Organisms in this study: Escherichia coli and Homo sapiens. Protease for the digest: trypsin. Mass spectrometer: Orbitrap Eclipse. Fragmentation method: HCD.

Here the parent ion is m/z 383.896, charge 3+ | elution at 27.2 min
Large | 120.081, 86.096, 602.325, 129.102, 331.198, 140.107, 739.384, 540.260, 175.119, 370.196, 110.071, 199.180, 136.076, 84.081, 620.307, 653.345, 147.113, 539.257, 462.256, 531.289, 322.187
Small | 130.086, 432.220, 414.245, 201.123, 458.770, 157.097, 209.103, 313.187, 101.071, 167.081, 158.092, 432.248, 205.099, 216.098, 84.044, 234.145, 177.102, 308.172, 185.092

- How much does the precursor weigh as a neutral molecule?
  Take the m/z, subtract 1.00728, multiply what remains by 3, and you get 1148.666 Da.

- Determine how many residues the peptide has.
  Length: 9 residues.

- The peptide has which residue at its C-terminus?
  R, arginine.

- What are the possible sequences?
  LIK(prop)HAVQER (confidence 90%)

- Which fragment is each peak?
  {"175.119": "y1+", "432.220": "y3+", "531.289": "y4+", "602.325": "y5+", "739.384": "y6+", "370.196": "y6++", "462.256": "y7++", "158.092": "y1-NH3+", "199.180": "a2+", "308.172": "internal HAV", "84.044": "immonium E-H2O", "86.096": "immonium L/I", "101.071": "immonium Q", "110.071": "immonium H"}